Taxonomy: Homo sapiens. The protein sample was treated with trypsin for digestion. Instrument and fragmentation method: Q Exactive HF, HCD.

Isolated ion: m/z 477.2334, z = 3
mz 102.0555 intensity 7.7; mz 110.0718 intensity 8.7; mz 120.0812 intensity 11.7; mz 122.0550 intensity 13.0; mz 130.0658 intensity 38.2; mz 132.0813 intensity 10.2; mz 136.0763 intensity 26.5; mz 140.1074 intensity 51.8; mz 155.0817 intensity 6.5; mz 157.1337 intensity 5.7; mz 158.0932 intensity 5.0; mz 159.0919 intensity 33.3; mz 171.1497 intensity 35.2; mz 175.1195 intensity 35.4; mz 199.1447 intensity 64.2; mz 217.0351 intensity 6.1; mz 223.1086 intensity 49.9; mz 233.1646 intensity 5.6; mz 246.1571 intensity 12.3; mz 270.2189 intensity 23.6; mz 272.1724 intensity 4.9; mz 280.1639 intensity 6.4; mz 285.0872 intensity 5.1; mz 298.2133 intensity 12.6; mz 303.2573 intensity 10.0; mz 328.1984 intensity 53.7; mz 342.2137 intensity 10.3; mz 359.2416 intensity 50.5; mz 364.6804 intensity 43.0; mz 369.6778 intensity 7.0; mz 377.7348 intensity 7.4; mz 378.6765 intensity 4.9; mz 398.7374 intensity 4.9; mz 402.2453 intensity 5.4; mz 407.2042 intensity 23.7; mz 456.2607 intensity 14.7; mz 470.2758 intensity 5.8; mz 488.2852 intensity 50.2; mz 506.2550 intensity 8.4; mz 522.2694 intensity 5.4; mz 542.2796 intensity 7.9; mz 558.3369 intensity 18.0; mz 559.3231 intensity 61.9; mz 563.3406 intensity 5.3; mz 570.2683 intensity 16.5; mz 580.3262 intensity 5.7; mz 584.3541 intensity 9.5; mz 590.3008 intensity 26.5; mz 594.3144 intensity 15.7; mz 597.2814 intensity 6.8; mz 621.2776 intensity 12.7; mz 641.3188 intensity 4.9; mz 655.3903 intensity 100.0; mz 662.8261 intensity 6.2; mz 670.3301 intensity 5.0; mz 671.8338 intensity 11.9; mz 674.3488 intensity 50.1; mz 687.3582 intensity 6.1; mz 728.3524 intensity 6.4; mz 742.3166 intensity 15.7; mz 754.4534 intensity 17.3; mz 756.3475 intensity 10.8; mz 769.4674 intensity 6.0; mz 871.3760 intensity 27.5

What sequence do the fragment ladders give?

The precursor at m/z 477.2334 with charge 3+ has a neutral mass of 1428.678 Da.

y ions, from the C-terminus, starting at water plus a proton (19.018):
y1 175.1195: +156.1017 = R
y ion 359.2416: +184.1221 = possibly A + L/I
y ion 488.2852: +129.0436 = E
y ion 559.3231: +71.0379 = A
y ion 674.3488: +115.0257 = D
Last y ion to MH+: 755.34 = a stretch of undetermined residues

Here is the b series, read from the N-terminus and starting from a proton (1.007):
b ion 407.2042: +406.1969 = a stretch of undetermined residues
b ion 570.2683: +163.0641 = Y
b ion 756.3475: +186.0792 = W
b ion 871.3760: +115.0285 = D

That gives [gap 406.1969]YWDAE[gap 184.1221]R; these steps do not settle the rest.

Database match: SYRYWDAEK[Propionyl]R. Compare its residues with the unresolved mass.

406.1969 Da is SYR, whose residues add up to 406.196.
184.1221 Da is K[Propionyl], whose residues add up to 184.121.
Peptide mass: 1428.679 Da (calculated).

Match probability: 90%
What each peak is: 102.0555 -> imm E; 136.0763 -> imm Y; 158.0932 -> y1-NH3; 159.0919 -> imm W; 175.1195 -> y1; 223.1086 -> a2; 280.1639 -> y4^2; 342.2137 -> y2-NH3; 359.2416 -> y2; 378.6765 -> b5^2; 407.2042 -> b3; 470.2758 -> y3-H2O; 488.2852 -> y3; 506.2550 -> int RYW; 559.3231 -> y4; 570.2683 -> b4; 590.3008 -> y8^2; 621.2776 -> int RYWD; 662.8261 -> y9-H2O^2; 671.8338 -> y9^2; 674.3488 -> y5; 728.3524 -> a5; 756.3475 -> b5; 871.3760 -> b6